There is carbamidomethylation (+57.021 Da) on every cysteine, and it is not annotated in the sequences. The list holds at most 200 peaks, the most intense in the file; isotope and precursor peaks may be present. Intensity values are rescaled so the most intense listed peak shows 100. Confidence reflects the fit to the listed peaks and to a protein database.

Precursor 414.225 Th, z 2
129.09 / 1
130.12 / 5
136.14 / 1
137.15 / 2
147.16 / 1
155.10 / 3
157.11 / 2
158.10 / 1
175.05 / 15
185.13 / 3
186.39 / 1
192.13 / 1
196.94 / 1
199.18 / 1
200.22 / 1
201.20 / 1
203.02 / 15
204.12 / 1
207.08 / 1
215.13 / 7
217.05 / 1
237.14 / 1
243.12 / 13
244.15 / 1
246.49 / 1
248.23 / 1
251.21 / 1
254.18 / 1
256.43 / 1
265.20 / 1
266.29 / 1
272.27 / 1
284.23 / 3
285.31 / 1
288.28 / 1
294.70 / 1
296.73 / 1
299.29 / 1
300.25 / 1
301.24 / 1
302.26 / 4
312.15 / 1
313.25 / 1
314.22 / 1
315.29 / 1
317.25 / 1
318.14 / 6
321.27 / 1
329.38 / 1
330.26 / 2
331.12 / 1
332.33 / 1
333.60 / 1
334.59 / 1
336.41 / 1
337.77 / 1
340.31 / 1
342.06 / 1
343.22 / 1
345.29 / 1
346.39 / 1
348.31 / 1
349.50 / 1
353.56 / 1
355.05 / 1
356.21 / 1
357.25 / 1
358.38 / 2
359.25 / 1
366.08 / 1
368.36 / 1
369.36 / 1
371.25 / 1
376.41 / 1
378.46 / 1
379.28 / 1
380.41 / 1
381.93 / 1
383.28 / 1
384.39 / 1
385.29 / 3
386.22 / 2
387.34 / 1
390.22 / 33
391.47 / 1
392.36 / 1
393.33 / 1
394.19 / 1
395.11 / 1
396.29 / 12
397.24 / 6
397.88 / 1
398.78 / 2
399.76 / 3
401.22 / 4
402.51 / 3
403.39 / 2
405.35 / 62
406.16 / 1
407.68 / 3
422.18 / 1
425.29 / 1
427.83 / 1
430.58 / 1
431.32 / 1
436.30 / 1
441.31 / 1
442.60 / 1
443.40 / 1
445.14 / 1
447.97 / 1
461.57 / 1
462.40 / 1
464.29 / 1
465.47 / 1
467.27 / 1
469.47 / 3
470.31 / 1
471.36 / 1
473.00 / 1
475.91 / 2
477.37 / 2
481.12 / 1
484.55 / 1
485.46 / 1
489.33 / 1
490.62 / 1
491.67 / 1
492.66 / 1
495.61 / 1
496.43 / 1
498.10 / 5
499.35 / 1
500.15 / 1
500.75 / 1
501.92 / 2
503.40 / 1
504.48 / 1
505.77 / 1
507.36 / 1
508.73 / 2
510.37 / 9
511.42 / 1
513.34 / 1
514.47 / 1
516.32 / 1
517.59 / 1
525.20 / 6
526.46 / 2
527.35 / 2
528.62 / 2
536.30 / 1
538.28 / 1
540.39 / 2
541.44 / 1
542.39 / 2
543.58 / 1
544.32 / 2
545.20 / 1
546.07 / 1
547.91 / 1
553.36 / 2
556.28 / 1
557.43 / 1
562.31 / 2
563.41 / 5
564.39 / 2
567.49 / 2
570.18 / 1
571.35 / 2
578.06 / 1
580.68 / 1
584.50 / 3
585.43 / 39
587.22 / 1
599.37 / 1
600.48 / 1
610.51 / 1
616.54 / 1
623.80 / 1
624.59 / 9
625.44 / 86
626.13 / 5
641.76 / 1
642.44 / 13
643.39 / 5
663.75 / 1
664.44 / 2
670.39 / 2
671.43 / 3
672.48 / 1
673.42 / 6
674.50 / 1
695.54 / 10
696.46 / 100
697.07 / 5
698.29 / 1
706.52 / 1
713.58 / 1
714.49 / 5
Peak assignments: 155.10: y1 | 284.23: y2 | 397.24: y3 | 510.37: y4 | 625.44: y5 | 696.46: y6 | 203.02: b2 | 318.14: b3 | 673.42: b6 | 185.13: b2-H2O | 175.05: a2 | 405.35: precursor-H2O²⁺ | 511.42: y4 M+1 | 674.50: b6 M+1
Candidate sequences:
1. MADLLEK[+8.0142]: firm, 99%
Mods: a heavy SILAC label on K7
Elemental formula: C29[13C]6H62N6[15N]2O12S
Share of listed intensity explained: 47%
Cleavages seen: 6 of 6
Precursor neutral mass: 826.435 Da
Order taken from the database: none

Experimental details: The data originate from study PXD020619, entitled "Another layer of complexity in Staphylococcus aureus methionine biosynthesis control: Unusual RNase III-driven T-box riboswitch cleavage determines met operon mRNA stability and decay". The sample comes from Staphylococcus aureus subsp. aureus str. Newman. Proteolysis: trypsin. Fragmentation mode: CID. MS2 resolution: low (0.5 m/z tolerance).